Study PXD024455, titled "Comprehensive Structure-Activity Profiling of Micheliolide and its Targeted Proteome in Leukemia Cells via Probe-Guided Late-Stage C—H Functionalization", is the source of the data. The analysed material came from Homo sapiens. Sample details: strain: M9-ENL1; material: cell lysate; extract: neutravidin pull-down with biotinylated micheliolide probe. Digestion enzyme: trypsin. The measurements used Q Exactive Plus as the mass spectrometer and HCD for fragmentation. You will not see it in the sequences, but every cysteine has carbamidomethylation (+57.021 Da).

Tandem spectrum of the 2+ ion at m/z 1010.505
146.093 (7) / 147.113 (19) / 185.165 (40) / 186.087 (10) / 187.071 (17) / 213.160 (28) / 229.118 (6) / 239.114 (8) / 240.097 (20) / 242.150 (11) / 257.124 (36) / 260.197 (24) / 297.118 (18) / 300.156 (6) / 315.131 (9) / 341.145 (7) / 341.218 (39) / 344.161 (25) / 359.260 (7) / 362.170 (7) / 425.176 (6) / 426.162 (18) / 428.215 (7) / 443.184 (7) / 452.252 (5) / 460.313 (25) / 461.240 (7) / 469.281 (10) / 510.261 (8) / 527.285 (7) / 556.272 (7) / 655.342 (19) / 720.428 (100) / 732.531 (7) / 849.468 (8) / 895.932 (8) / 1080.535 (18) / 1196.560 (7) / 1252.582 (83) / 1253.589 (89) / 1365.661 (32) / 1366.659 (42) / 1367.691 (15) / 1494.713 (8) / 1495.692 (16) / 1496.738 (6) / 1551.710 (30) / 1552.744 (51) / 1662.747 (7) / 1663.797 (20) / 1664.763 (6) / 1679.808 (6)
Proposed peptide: VLQQGEIGDCAEPYTVIK 0.99
PTMs: only the fixed ones
Elemental formula: C88H142N22O30S
Matched intensity: 77%
Bonds covered: 13 of 17
Protein match: Dedicator of cytokinesis protein 8 (DOCK8, Q8NF50)
Species: Homo sapiens
Precursor neutral mass: 2018.995 Da
Fragment annotation:
720.428,y6
1253.589,y11 iso1
1252.582,y11
1366.659,y12 iso1
185.165,a2
341.218,b3
257.124,int QQ
1365.661,y12
1551.710,y14
213.160,b2
344.161,int PYT-H2O
460.313,y4
260.197,y2
655.342,b6
147.113,y1
297.118,int QGE-H2O
1080.535,y9
187.071,int GE
242.150,int LQ
469.281,b4
186.087,int QG
315.131,int QGE
849.468,y7
1494.713,y13
461.240,int PYTV
359.260,y3
362.170,int PYT
428.215,int QGEI
1662.747,y15-NH3
1679.808,y15
300.156,int GEI
452.252,b4-NH3